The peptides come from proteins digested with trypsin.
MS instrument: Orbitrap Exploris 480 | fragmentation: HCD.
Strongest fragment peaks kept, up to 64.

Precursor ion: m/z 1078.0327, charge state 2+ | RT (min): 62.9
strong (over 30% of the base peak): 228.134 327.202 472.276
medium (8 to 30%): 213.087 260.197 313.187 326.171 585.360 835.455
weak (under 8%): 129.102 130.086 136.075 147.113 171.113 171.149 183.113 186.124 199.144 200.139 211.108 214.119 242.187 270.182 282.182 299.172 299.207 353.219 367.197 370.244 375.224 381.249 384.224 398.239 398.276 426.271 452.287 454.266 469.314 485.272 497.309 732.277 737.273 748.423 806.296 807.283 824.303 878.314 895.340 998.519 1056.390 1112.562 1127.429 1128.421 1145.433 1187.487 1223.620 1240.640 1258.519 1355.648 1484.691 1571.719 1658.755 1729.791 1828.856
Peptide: INVVASSEDQNYSYIPDLK - 99%
Modified residues: none
Chemical formula: C95H147N23O34
Calculated monoisotopic mass: 2154.0481 Da
Explained intensity: 88%
Backbone bonds with an ion: 16 of 18
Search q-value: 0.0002
Measured neutral mass: 2154.051 Da
Order taken from the database: I1-N2, D9-Q10
Assigned peaks: y1-H2O 129.102, y1-NH3 130.086, Y immonium 136.075, y1 147.113, int. VA 171.113, int. VV-CO 171.149, int. NV-CO 186.124, int. VV 199.144, a2 200.139, b2-NH3 211.108, int. PD 213.087, int. NV 214.119, b2 228.134, y2-H2O 242.187, y2 260.197, int. VVA 270.182, a3 299.207, int. NVV 313.187, int. IPD 326.171, b3 327.202, y3 375.224, int. NVVA 384.224, a4 398.276, b4 426.271, y4-H2O 454.266, a5 469.314, y4 472.276, b5 497.309, y5 585.360, y6 748.423, y7 835.455, y8 998.519, y9 1112.562, y11 1355.648, y12 1484.691, y13 1571.719, y14 1658.755, y15 1729.791, y16 1828.856